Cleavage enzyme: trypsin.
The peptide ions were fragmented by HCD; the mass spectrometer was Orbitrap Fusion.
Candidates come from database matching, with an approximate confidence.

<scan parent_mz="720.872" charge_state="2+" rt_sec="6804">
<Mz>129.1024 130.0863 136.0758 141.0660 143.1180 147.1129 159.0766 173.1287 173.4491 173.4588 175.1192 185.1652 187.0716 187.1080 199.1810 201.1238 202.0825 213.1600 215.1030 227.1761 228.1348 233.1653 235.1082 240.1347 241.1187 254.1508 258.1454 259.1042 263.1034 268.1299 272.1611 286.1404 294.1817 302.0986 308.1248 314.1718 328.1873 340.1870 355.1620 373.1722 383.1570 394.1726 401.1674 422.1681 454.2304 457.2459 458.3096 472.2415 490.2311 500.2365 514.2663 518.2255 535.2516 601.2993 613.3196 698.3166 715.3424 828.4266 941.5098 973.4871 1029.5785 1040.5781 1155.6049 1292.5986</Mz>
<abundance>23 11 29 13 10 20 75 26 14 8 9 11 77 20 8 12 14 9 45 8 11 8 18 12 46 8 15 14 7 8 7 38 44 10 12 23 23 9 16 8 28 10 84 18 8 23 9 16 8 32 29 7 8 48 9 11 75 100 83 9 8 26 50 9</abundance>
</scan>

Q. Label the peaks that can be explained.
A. {"147.1129": "y1", "294.1817": "y2", "457.2459": "y3", "514.2663": "y4", "601.2993": "y5", "715.3424": "y6", "828.4266": "y7", "941.5098": "y8", "1040.5781": "y9", "1155.6049": "y10", "187.0716": "b2", "286.1404": "b3", "401.1674": "b4", "500.2365": "b5", "613.3196": "b6", "129.1024": "y1-18", "130.0863": "y1-17", "698.3166": "y6-17", "268.1299": "b3-18", "383.1570": "b4-18", "159.0766": "a2", "258.1454": "a3", "373.1722": "a4", "472.2415": "a5", "185.1652": "VI-28 internal", "187.1080": "VD-28 internal", "199.1810": "II-28 internal", "202.0825": "NS internal", "213.1600": "VI internal", "215.1030": "VD internal", "227.1761": "II internal", "228.1348": "IN internal", "259.1042": "NSG internal", "308.1248": "SGY internal", "314.1718": "VDV internal", "328.1873": "DVI internal", "422.1681": "NSGY internal", "136.0758": "Imm-Y"}

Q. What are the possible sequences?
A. N(+0.98)AVDVIINSGYFK
Certainty: very strong

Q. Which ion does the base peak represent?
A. The peak at m/z 828.4266 is y7: the last 7 residues (INSGYFK), charge 1+.

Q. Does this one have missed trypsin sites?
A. None were missed.

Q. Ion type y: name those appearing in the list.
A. y1, y2, y3, y4, y5, y6, y7, y8, y9 and y10.

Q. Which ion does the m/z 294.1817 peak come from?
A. m/z 294.1817 is labelled y2, which refers to the last 2 residues (FK), charge 1+.